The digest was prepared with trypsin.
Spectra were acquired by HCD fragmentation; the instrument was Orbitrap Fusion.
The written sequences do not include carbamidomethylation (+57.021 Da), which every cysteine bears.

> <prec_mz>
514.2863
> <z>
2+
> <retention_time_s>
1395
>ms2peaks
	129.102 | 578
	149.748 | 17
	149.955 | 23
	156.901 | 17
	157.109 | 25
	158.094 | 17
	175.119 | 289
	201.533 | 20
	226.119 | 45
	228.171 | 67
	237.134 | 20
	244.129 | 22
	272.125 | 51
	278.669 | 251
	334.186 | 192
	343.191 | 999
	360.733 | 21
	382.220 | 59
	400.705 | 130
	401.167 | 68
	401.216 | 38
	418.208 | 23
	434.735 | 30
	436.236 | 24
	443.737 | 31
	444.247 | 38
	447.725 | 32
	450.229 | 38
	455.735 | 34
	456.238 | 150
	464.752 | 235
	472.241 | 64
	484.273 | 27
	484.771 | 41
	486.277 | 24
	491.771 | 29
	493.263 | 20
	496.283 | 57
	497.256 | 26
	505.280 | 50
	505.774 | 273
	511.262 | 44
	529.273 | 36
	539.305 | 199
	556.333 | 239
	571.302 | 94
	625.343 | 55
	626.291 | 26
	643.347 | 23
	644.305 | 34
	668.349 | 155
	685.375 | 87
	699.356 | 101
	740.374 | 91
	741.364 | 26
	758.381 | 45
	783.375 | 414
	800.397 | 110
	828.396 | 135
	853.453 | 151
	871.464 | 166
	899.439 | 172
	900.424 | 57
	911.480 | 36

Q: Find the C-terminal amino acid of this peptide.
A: It is arginine (R).

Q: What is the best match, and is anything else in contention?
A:
1. VKDEPQRR, probability 0.98

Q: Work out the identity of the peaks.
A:
175.119 → y1 +R
556.333 → y4 +PQR
278.669 → y4²⁺
685.375 → y5 +E
800.397 → y6 +D
400.705 → y6²⁺
464.752 → y7²⁺ +K
228.171 → b2 +VK
472.241 → b4 +DE
853.453 → b7 +PQR
157.109 → y1-H2O
158.094 → y1-NH3
539.305 → y4-NH3
668.349 → y5-NH3
334.186 → y5-H2O²⁺
783.375 → y6-NH3
456.238 → y7-NH3²⁺
444.247 → a4
505.280 → p-H2O²⁺
505.774 → p-NH3²⁺
226.119 → PQ internal
244.129 → KD internal
382.220 → PQR internal
511.262 → EPQR internal

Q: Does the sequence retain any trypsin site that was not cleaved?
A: Missed after K2 and R7; count 2.

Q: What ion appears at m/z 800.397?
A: m/z 800.397: y6, the last 6 residues (DEPQRR), charge 1+.

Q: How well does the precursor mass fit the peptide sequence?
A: Theory gives m/z 514.2858; the error is then +1.0 ppm.